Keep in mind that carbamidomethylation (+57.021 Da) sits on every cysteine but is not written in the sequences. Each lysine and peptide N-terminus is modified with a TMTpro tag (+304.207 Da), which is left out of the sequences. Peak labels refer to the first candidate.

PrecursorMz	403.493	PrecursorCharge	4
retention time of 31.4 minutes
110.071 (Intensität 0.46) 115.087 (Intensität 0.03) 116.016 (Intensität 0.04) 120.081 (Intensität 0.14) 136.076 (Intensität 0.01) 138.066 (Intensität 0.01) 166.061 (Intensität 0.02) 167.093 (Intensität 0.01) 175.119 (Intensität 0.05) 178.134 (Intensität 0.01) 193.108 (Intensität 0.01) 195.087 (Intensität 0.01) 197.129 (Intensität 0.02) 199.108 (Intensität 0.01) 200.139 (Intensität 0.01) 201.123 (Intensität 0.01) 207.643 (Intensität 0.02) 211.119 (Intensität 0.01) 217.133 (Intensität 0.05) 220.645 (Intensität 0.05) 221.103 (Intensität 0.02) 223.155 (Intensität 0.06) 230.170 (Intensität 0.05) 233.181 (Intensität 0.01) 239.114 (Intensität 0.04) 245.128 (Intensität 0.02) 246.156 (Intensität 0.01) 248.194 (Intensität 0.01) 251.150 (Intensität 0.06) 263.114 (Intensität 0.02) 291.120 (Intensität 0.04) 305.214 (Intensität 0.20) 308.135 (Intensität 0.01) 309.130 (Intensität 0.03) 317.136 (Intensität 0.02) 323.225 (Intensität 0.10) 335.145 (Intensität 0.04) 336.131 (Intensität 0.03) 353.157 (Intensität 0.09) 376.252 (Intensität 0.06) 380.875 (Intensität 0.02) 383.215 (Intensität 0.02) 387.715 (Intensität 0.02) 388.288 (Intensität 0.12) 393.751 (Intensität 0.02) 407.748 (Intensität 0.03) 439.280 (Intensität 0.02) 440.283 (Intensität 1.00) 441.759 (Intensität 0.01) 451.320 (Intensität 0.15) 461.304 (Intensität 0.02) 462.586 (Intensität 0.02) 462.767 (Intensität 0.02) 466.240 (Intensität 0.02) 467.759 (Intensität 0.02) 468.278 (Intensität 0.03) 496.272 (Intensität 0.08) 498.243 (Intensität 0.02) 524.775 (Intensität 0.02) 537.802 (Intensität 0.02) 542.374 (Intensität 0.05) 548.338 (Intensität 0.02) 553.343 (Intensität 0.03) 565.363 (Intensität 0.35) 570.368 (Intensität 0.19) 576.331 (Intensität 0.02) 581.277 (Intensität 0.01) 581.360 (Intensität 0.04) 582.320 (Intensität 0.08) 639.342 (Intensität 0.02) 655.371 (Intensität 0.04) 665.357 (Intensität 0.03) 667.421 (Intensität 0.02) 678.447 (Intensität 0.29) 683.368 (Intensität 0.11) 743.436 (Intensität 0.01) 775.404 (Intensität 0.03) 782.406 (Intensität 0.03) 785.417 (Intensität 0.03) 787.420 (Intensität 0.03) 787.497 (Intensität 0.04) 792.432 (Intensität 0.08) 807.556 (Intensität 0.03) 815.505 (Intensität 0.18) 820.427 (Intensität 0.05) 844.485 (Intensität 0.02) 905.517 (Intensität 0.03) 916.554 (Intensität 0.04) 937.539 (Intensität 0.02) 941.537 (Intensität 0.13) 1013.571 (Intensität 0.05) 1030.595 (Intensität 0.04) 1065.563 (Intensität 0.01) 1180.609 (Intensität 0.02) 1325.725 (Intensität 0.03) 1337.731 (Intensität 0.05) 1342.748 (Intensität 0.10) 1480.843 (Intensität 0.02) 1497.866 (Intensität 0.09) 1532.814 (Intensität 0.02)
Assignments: {"451.32": "y1", "565.36": "y2", "678.45": "y3", "815.51": "y4", "916.55": "y5", "1030.60": "y6", "581.36": "b2", "548.34": "y2-NH3", "1013.57": "y6-NH3", "335.15": "int. NTH-H2O", "353.16": "int. NTH", "466.24": "int. NTHL", "110.07": "imm. H", "136.08": "imm. Y", "305.21": "whole tag"}
Call: LYNTHLNK [confident, 98%]
Mods: only the fixed ones
Formula: C61[13C]14H121N15[15N]4O19
Calculated monoisotopic mass: 1609.9437 Da
Cleavages seen: 6 of 7
Protein's organism: Rattus norvegicus

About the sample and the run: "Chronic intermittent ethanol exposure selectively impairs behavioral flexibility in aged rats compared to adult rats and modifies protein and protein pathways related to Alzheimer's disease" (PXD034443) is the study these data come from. Sample source (organism): Rattus norvegicus. Recorded for this sample: material: hippocampus; time: young adult (8 weeks old at start); tmt mix: ethanol gavage and water gavage rats; fraction: 17. The peptides result from digestion with trypsin. The peptides were measured on Q Exactive HF.